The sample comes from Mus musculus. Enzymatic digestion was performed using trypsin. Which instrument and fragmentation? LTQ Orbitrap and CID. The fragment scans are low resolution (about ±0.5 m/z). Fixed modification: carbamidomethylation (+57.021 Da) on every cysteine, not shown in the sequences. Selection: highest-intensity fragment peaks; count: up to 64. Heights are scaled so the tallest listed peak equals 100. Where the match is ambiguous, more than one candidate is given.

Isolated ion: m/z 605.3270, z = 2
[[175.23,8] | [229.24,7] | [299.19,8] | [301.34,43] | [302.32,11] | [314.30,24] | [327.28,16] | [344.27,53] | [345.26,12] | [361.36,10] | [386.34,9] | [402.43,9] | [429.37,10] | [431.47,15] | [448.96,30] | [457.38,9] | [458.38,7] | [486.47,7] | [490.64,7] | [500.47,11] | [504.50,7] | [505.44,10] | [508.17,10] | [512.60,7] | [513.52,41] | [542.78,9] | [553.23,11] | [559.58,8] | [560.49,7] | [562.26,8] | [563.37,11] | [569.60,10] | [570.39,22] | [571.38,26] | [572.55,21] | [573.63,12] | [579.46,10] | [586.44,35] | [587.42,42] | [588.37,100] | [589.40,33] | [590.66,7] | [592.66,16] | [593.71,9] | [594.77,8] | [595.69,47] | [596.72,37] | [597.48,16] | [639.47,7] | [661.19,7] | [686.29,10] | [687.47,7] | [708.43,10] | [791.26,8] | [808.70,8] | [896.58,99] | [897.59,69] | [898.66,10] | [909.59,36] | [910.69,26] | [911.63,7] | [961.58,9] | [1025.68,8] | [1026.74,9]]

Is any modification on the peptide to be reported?
None.

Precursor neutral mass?
The m/z less the proton mass (1.00728), all multiplied by 2, is 1208.639 Da.

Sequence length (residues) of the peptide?
12 residues.

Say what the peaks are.
y3 +PGK	301.34
y4 +Q	429.37
y5 +A	500.47
y6 +A	571.38
y9 +PLD	896.58
y9(2+)	448.96
y10 +E	1025.68
y10(2+)	513.52
b3 +LAE	314.30
b6 +PLD	639.47
b9 +AAQ	909.59
y10-18(2+)	504.50
y9 isotope	897.59
b9 isotope	910.69

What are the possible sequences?
#1 LAEPLDAAQPGK [secure]

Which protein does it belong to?
Cytoplasmic aconitate hydratase (Aco1, P28271), residues 8 to 19.

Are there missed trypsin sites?
The peptide contains none.

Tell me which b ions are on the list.
b3, b6 and b9.

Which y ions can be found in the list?
y3, y4, y5, y6, y9 and y10.